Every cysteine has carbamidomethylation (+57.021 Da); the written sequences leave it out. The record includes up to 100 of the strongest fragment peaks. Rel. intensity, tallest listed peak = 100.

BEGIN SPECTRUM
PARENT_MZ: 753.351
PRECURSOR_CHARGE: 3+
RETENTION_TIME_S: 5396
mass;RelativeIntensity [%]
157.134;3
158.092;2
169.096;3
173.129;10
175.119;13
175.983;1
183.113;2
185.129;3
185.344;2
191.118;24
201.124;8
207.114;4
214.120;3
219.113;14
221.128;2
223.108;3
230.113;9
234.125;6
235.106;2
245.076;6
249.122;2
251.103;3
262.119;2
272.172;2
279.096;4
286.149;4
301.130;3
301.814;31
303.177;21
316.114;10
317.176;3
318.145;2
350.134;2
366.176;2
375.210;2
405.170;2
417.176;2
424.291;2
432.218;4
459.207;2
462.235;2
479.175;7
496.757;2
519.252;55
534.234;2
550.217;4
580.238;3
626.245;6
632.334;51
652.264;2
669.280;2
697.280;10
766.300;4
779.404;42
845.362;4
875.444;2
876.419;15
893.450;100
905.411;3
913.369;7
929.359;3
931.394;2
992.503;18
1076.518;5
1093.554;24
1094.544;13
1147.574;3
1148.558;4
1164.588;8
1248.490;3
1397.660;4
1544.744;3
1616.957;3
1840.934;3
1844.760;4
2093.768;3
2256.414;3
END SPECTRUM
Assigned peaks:
158.092,y1-NH3
173.129,int(TV-CO)
175.119,y1
183.113,int(TV-H2O)
191.118,a2
201.124,int(TV)
207.114,int(AY-CO)
214.120,int(VN)
219.113,b2
223.108,int(SY-CO)
234.125,int(NF-CO)
235.106,int(AY)
245.076,int(DE)
251.103,int(SY)
262.119,int(NF)
279.096,int(YD)
286.149,y2-NH3
303.177,y2
316.114,int(DEA)
350.134,int(AYD)
432.218,y3
462.235,int(TVNF)
479.175,int(AYDE)
496.757,y8^2+
519.252,y4
626.245,b5
632.334,y5
697.280,b6
779.404,y6
875.444,y7-H2O
876.419,y7-NH3
893.450,y7
913.369,b8-H2O
931.394,b8
992.503,y8
1076.518,y9-NH3
1093.554,y9
1147.574,y10-NH3
1164.588,y10
1397.660,y12-NH3
1544.744,y13-NH3
Sequences that fit: {"FAYDEAFSYATVNFLSEQR": 0.99}
PTMs: none | Chemical formula: C104H144N24O33 | Monoisotopic mass: 2257.0328 Da | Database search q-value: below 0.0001 | From protein: Purple acid phosphatase (SMACR_03726, A0A8S8ZKH3) | Location: 452-470 | Organism: Sordaria macrospora | Observed mass: 2257.031 Da | Stretches of unproven order: F1-A2, Y3-E5, F7-S8

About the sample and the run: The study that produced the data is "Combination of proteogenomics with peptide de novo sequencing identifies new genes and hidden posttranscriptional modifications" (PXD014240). Sample source (organism): Sordaria macrospora. The sample: strain: R19027 (wild type); genotype: wild type; genome: PRJNA391581; material: mycelium; time: 7 days; medium: BMM liquid medium; method: trypsin digestion, pH 8. Digestion of the proteins employed trypsin.